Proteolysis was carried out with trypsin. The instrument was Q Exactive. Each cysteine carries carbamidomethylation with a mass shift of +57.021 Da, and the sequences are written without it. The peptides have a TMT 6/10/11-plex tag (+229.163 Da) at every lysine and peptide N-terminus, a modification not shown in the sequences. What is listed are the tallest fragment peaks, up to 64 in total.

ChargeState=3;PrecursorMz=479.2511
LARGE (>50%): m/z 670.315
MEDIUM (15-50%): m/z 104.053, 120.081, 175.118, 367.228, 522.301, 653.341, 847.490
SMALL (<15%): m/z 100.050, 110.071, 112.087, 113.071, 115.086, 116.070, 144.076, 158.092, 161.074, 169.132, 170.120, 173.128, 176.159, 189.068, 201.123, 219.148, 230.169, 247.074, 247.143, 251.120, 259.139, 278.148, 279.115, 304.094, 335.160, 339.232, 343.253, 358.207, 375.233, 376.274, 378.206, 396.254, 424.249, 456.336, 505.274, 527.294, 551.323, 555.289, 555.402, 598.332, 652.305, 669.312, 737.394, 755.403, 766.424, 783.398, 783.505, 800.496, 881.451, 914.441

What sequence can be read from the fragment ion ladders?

Charge 3+ and m/z 479.2511 put the neutral mass of the precursor at 1434.731 Da.

The y series goes from the C-terminus, and its starting value is water plus a proton (19.018):
y1 175.118: +156.100 = R
y3 375.233: +200.115 = perhaps L/I + S, or T + V (order unknown)
y4 522.301: +147.068 = F
y5 653.341: +131.040 = M
y6 766.424: +113.083 = L/I
y7 881.451: +115.027 = D
Intact peptide (MH+) less the final y ion: 554.29 = an unread stretch

b series read N-terminus first; origin at a proton (1.007):
b1 367.228: +366.221 = H with the terminal +229.16
b2 424.249: +57.021 = G
b3 555.289: +131.040 = M
b4 670.315: +115.026 = D
b5 783.398: +113.083 = L/I
b6 914.441: +131.043 = M

What the steps support is HGMDLMF[200.115]R; they leave the rest open. I and L are not distinguished.

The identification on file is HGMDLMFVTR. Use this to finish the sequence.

VT weighs 200.116, for the gap of 200.115.
Its calculated mass is 1434.731 Da, and the precursor gives 1434.731.

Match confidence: 0.99
Fragment matches: y1+ 175.118, y3+ 375.233, y4+ 522.301, y5+ 653.341, y6+ 766.424, y7+ 881.451, b1+ 367.228, b2+ 424.249, b3+ 555.289, b3++ 278.148, b4+ 670.315, b5+ 783.398, b6+ 914.441, y1-NH3+ 158.092, y2-NH3+ 259.139, y3-NH3+ 358.207, y4-NH3+ 505.274, b4-H2O+ 652.305, a1+ 339.232, a2+ 396.254, a3+ 527.294, a5+ 755.403, internal GM-CO 161.074, internal VT-CO 173.128, internal GM 189.068, internal VT 201.123, internal FV-CO 219.148, internal MD 247.074, internal FV 247.143, internal MF-CO 251.120, internal MF 279.115, internal GMD 304.094, M immonium 104.053, H immonium 110.071, R-NH3 immonium 112.087, F immonium 120.081, whole tag 230.169